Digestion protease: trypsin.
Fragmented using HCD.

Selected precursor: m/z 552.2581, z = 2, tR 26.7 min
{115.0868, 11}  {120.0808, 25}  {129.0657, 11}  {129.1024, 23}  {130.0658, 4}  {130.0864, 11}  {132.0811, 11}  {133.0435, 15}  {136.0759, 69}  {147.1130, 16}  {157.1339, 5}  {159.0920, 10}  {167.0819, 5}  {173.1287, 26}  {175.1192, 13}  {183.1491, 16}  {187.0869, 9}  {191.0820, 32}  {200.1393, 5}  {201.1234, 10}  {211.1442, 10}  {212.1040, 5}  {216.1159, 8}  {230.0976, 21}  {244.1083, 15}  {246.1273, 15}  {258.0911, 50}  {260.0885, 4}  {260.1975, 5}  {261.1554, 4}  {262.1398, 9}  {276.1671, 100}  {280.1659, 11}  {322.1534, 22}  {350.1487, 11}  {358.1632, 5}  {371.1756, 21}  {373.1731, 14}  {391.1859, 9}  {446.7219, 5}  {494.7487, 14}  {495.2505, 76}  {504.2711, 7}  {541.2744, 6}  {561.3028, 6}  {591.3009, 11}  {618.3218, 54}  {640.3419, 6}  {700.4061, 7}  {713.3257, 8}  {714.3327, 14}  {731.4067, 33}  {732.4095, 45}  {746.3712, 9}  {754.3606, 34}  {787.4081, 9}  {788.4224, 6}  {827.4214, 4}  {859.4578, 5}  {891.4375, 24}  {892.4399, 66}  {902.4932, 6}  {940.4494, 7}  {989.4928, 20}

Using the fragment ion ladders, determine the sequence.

The precursor is at m/z 552.2581, its charge is 2+, and its neutral mass is 1102.502 Da.

y-ion series, C-terminus onward, starting at 19.018 (water plus a proton):
y1 147.1130: +128.0952 = K
y2 262.1398: +115.0268 = D
y3 391.1859: +129.0461 = E
y4 504.2711: +113.0852 = L/I
y5 591.3009: +87.0298 = S
y6 754.3606: +163.0597 = Y
y7 940.4494: +186.0888 = W
The gap from the last y ion to the whole peptide (MH+) is 163.06, which corresponds to Y

b series | from N-terminus | start H+ (1.007):
b2 350.1487: +349.1414 = tentatively W + Y, order unknown
b 713.3257: +363.1770 = an unresolved gap
Mass difference, last b ion to MH+ minus H2O: 372.17 = a gap consistent with W + W

Peptide: YWYSIEDK | calculated mass: 1102.497 Da. The masses do not tell L from I, so that choice is not read from the ladders.

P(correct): 0.99
Fragment annotation: y1-H2O 129.1024; y1-NH3 130.0864; imm Y 136.0759; y1 147.1130; imm W 159.0920; y2 262.1398; a2 322.1534; b2 350.1487; internal-IED 358.1632; y3-H2O 373.1731; y3 391.1859; y4 504.2711; y5 591.3009; b5 713.3257; y6 754.3606; y7 940.4494